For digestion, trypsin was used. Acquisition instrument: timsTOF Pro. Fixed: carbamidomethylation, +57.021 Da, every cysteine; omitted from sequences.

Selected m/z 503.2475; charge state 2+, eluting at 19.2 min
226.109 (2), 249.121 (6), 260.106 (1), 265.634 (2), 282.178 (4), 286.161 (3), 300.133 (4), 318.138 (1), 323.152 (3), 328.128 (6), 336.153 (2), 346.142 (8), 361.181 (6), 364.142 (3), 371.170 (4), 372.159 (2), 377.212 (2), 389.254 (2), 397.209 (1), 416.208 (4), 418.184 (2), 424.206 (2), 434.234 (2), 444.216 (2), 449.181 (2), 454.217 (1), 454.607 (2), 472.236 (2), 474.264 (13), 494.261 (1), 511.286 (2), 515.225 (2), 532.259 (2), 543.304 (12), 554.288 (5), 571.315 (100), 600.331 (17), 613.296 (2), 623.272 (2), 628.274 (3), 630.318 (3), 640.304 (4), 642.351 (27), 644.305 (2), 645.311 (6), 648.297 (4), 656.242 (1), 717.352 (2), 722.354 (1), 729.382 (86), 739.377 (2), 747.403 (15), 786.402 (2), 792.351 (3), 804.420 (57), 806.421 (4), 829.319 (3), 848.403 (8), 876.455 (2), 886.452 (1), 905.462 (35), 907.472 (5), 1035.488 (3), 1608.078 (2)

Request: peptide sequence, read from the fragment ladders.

Converting the precursor at m/z 503.2475 (2+) to neutral mass gives 1004.480 Da.

y series, read from the C-terminus, starting from water plus a proton (19.018):
y(n) 361.181: +342.163 = tentatively R + W, order unknown
y(n) 474.264: +113.083 = L/I
y(n) 571.315: +97.051 = P
y(n) 642.351: +71.036 = A
y(n) 729.382: +87.031 = S
y(n) 876.455: +147.073 = F
MH+ minus the last y ion: 129.03 = E

Combined: EFSAPL<342.163>. These steps give only the mass of each gap. I and L are not distinguished.

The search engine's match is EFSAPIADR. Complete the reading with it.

342.163 = ADR (calculated 342.165)
The whole peptide comes to 1004.493 Da, against 1004.480 measured.

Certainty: 0.99
Fragment matches:
249.121 a2
282.178 int. API
286.161 y5^2
336.153 a3
361.181 y3
474.264 y4
554.288 y5-NH3
571.315 y5
642.351 y6
729.382 y7
876.455 y8